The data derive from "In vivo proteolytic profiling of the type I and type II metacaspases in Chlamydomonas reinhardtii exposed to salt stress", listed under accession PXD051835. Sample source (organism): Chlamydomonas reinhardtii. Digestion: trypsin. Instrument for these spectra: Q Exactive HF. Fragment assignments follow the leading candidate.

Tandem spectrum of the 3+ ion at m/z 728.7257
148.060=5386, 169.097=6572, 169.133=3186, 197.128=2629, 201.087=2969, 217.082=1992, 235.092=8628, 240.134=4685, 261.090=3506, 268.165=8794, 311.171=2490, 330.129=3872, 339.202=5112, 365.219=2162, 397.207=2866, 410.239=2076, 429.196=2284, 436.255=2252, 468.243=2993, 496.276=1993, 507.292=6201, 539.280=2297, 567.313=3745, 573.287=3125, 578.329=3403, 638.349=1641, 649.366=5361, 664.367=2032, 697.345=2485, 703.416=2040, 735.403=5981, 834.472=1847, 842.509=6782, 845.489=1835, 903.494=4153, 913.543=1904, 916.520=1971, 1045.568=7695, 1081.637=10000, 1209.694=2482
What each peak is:
148.060 y1
235.092 y2
573.287 y6
240.134 b3
311.171 b4
507.292 b6
578.329 b7
649.366 b8
845.489 b10
916.520 b11
1045.568 b12
217.082 y2-H2O
268.165 internal-APV
339.202 internal-APVA
365.219 internal-PAPV
397.207 internal-PVAE
436.255 internal-PAPVA
496.276 internal-PVAVE
567.313 internal-PVAVEA
Shortlist:
- AAPAPVAAPVAEPVAVEAPAVASE: 0.90
PTMs: none | Elemental formula: C98H158N24O32 | Share of listed intensity explained: 52% | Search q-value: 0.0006 | From protein: Uncharacterized protein (CHLRE_13g570851v5, A0A2K3CZN2) | Order not fixed by the main ion series: A1-P3, P5-V6, P9-V10, P13-A18, P19-A22